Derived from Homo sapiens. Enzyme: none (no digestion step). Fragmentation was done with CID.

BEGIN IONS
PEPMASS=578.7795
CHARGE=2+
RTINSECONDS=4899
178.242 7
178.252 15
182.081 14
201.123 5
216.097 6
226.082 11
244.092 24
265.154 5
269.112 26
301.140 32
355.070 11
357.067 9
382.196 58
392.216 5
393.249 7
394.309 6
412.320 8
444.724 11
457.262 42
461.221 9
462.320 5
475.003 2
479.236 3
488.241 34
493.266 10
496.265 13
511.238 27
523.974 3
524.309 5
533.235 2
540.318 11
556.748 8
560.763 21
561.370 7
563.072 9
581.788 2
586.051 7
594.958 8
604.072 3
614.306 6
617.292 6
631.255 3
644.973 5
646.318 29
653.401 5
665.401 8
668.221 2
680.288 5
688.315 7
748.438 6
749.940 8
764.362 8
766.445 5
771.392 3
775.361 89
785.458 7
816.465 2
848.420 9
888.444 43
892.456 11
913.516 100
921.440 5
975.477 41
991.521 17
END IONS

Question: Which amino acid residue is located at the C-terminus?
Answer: It is tyrosine (Y).

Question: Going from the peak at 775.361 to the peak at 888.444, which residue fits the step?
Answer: Peak-to-peak difference 113.083; matches leucine or isoleucine (L/I), residue mass 113.084.

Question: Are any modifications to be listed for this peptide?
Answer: No, there is none to report.

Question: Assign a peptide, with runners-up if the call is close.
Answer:
1) QEQFLELSY (confidence 99%)

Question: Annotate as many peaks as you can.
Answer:
ion	m/z
y1	182.081
y2	269.112
y3	382.196
y4	511.238
b4	533.235
b5	646.318
y6	771.392
b6	775.361
b7	888.444
b8	975.477
Likely also present: NEPYIFKVF [z=2] - b2 244.092, y2 265.154, y3 393.249, y4 540.318, b5 617.292, y5 653.401, b6 764.362, y6 816.465, b7 892.456, y7 913.516, b8 991.521